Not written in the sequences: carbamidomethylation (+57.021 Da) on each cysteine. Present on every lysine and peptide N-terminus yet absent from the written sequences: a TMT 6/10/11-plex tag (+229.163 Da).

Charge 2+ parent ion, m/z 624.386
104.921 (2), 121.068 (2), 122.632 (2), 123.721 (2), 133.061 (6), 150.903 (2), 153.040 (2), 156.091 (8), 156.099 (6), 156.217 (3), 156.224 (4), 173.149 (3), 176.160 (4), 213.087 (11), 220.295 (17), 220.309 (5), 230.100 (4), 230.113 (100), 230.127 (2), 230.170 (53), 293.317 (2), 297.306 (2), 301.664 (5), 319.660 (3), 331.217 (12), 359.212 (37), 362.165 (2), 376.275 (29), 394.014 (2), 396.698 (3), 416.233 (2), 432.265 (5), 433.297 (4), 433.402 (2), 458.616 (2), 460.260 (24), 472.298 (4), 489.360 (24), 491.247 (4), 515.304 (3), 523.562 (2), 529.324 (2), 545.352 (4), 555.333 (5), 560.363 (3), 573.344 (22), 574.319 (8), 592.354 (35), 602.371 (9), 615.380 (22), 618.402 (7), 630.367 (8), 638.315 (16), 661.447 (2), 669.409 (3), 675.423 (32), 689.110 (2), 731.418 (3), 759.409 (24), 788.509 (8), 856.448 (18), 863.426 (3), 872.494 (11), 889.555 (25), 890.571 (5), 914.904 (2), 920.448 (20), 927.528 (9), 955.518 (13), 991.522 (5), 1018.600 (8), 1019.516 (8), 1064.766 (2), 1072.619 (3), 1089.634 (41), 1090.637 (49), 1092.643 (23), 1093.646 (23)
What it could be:
1) ETIGELK	99%
Modifications: only the fixed ones
Molecular formula: C50[13C]8H100N10[15N]2O17
Theoretical neutral mass: 1246.7538 Da
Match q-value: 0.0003
Protein match: Polysaccharide biosynthesis tyrosine autokinase (E8L03_20185, A0ABX6NK86)
Residues: 124-130
Stretches of unproven order: none
Fragment assignments:
mz,ion
376.275,y1+
489.360,y2+
618.402,y3+
675.423,y4+
788.509,y5+
889.555,y6+
359.212,b1+
460.260,b2+
573.344,b3+
630.367,b4+
759.409,b5+
872.494,b6+
555.333,b3-H2O+
331.217,a1+
432.265,a2+
545.352,a3+
602.371,a4+
731.418,a5+
615.380,parent-H2O++
230.170,whole tag

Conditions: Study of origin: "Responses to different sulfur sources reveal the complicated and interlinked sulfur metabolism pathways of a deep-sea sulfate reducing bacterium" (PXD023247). Sample source (organism): Oceanidesulfovibrio marinus. Experimental condition: run type: fraction series; strain: CS1; material: cells. Proteins were subjected to digestion with trypsin. Data were collected with HCD fragmentation on Q Exactive Plus.